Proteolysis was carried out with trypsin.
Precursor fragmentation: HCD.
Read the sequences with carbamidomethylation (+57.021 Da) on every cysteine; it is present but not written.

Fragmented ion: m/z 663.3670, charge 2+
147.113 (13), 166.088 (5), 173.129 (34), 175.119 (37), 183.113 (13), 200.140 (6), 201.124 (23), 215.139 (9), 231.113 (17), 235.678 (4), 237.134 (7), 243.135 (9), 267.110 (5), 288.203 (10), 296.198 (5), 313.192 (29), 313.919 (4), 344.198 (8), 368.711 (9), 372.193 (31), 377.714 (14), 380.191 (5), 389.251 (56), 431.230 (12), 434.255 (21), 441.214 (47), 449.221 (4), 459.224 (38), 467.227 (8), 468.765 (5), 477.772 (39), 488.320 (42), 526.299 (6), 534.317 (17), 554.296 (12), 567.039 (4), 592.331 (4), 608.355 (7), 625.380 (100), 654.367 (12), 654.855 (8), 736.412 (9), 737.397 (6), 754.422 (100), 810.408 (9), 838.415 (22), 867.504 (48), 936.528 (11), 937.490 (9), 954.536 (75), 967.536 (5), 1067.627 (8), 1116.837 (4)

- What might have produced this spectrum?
  (pyro)-QFLSLEHVTIR
Match probability: 99%
Not ruled out: nothing close

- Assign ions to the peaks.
  175.12 -> y1; 288.20 -> y2; 389.25 -> y3; 488.32 -> y4; 625.38 -> y5; 313.19 -> y5^2; 754.42 -> y6; 377.71 -> y6^2; 867.50 -> y7; 434.26 -> y7^2; 954.54 -> y8; 477.77 -> y8^2; 1067.63 -> y9; 534.32 -> y9^2; 372.19 -> b3; 459.22 -> b4; 838.42 -> b7; 608.36 -> y5-NH3; 736.41 -> y6-H2O; 737.40 -> y6-NH3; 368.71 -> y6-H2O^2; 936.53 -> y8-H2O; 468.77 -> y8-H2O^2; 441.21 -> b4-H2O; 554.30 -> b5-H2O; 231.11 -> a2; 344.20 -> a3; 431.23 -> a4; 654.37 -> prec-H2O^2; 654.86 -> prec-NH3^2; 173.13 -> internal LS-CO; 183.11 -> internal LS-H2O; 201.12 -> internal LS; 215.14 -> internal TI; 237.13 -> internal HV; 243.14 -> internal LE; 267.11 -> internal EH; 380.19 -> internal LEH; 467.23 -> internal SLEH